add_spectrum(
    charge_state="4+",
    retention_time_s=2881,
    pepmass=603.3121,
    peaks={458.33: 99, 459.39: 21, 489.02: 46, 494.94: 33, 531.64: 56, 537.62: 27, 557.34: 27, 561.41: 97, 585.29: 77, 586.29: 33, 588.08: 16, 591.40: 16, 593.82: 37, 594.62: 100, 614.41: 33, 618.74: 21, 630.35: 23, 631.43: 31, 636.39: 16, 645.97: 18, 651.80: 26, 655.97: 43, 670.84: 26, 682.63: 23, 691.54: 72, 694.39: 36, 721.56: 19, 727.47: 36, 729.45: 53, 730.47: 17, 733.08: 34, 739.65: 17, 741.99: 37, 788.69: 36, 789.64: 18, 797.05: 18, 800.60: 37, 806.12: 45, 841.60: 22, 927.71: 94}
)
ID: VNVSEPDRAEAAAATQADGVGLLR [0.99]
Modifications: none; Molecular formula: C100H168N32O37; Calculated mass: 2409.2248 Da; Share of listed intensity explained: 42%; Bond coverage: 8 of 23; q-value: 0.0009; Stretches of unproven order: V1-A13, G21-R24
Fragment ions:
458.33  y4
927.71  b19 2+
691.54  b14 2+
729.45  y7
806.12  b16 2+
655.97  b13 2+
741.99  b15 2+
800.60  y8
733.08  y22 3+ or b15-H2O 2+
614.41  y6
557.34  y5
841.60  b17 2+
459.39  y4 M+1
797.05  b16-H2O 2+
730.47  y7 M+1

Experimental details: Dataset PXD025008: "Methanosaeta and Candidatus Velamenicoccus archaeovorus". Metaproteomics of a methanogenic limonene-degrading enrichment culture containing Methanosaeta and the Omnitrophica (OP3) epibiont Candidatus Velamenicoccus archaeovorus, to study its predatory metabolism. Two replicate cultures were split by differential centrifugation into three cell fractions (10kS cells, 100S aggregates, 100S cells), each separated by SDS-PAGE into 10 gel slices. Conditions of this sample: run type: fraction series; organism: Methanosaeta and Candidatus Velamenicoccus archaeovorus (enrichment culture); material: cells; medium: methanogenic medium with limonene as carbon source; fraction: gel slice 02. The proteins were cleaved with trypsin. Setup: LTQ Orbitrap Velos, CID. Fragment tolerance: 0.5 m/z.